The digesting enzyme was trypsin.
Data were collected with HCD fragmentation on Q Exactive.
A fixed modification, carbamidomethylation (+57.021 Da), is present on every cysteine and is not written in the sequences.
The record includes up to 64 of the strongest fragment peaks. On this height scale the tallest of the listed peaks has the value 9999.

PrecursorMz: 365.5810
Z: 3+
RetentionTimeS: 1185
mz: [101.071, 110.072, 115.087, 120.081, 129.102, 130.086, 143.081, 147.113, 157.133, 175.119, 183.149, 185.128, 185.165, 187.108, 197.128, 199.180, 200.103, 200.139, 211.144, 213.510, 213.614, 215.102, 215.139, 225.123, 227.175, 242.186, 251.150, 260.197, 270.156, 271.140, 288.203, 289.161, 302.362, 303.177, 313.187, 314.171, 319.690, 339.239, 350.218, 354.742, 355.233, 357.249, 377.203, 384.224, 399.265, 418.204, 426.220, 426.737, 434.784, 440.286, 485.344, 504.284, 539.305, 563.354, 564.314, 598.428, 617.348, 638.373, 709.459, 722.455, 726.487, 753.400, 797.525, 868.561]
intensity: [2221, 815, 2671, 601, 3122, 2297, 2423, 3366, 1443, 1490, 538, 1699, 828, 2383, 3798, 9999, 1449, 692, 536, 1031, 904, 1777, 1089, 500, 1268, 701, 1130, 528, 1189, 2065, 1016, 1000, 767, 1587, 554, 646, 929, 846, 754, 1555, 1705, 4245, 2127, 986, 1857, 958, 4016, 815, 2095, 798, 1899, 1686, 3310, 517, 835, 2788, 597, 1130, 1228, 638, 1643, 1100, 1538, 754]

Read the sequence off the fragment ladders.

Converting the precursor at m/z 365.5810 (3+) to neutral mass gives 1093.721 Da.

y ladder (C-terminus first), start = water + proton (19.018):
y1 147.113: +128.095 = K
y2 260.197: +113.084 = L/I
y3 357.249: +97.052 = P
y4 485.344: +128.095 = K
y5 598.428: +113.084 = L/I
y6 726.487: +128.059 = Q
y7 797.525: +71.038 = A
y8 868.561: +71.036 = A
From the final y ion to the whole peptide (MH+): 226.17 = a mass that would fit L/I + L/I

Putting the steps together: [226.17 Da]AAQLKPLK. This is not a full sequence. Each L may be isoleucine.

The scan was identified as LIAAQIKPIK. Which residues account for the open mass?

- LI: calculated 226.168, observed 226.17
Its calculated mass is 1093.722 Da, and the precursor gives 1093.721.

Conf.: firm
What each peak is: 101.07 is imm(Q), 129.10 is y1-H2O, 130.09 is y1-NH3, 147.11 is y1, 199.18 is a2, 227.18 is b2, 242.19 is y2-H2O, 260.20 is y2, 271.14 is int AAQ, 313.19 is int AQI, 339.24 is y3-H2O, 355.23 is y6-NH3++, 357.25 is y3, 384.22 is int IAAQ, 399.27 is y7++, 434.78 is y8++, 485.34 is y4, 598.43 is y5, 709.46 is y6-NH3, 726.49 is y6, 797.53 is y7, 868.56 is y8
Probably mixed in: ELVDVIHNR (3+), giving 175.12 is y1, 289.16 is y2, 426.22 is y3, 539.31 is y4, 638.37 is y5, 753.40 is y6